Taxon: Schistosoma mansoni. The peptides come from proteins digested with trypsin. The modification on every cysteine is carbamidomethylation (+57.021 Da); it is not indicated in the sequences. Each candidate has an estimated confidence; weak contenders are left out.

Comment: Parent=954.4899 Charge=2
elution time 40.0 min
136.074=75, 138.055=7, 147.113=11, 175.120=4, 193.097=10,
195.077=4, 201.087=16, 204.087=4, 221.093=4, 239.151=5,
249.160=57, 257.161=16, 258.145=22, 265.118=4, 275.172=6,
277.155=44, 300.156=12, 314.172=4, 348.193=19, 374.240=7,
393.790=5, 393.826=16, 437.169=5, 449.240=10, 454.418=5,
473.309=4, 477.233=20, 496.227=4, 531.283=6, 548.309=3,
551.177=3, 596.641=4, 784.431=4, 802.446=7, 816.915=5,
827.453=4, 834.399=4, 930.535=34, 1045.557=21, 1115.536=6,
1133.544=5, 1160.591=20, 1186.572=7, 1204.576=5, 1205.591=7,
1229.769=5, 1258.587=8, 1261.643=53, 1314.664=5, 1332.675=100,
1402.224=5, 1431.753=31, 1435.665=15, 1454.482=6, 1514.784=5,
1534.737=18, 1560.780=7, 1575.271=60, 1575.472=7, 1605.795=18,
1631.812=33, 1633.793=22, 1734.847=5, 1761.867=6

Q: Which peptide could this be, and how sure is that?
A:
#1 YLAEVATDDARTEVVQK (prob. 99%)

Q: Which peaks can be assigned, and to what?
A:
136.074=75 [immonium Y], 138.055=7 [n/a], 147.113=11 [y1], 175.120=4 [n/a], 193.097=10 [n/a],
195.077=4 [n/a], 201.087=16 [int(AE)], 204.087=4 [n/a], 221.093=4 [n/a], 239.151=5 [n/a],
249.160=57 [a2], 257.161=16 [y2-H2O], 258.145=22 [y2-NH3], 265.118=4 [n/a], 275.172=6 [y2],
277.155=44 [b2], 300.156=12 [int(AEV)], 314.172=4 [int(LAE)], 348.193=19 [b3], 374.240=7 [y3],
393.790=5 [n/a], 393.826=16 [n/a], 437.169=5 [n/a], 449.240=10 [a4], 454.418=5 [n/a],
473.309=4 [y4], 477.233=20 [b4], 496.227=4 [n/a], 531.283=6 [n/a], 548.309=3 [n/a],
551.177=3 [n/a], 596.641=4 [n/a], 784.431=4 [n/a], 802.446=7 [n/a], 816.915=5 [n/a],
827.453=4 [n/a], 834.399=4 [n/a], 930.535=34 [y8], 1045.557=21 [y9], 1115.536=6 [n/a],
1133.544=5 [n/a], 1160.591=20 [y10], 1186.572=7 [n/a], 1204.576=5 [n/a], 1205.591=7 [b11],
1229.769=5 [n/a], 1258.587=8 [n/a], 1261.643=53 [y11], 1314.664=5 [y12-H2O], 1332.675=100 [y12],
1402.224=5 [n/a], 1431.753=31 [y13], 1435.665=15 [b13], 1454.482=6 [n/a], 1514.784=5 [n/a],
1534.737=18 [b14], 1560.780=7 [y14], 1575.271=60 [n/a], 1575.472=7 [n/a], 1605.795=18 [n/a],
1631.812=33 [y15], 1633.793=22 [b15], 1734.847=5 [n/a], 1761.867=6 [b16]

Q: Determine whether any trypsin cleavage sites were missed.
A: Uncut after R11; total 1.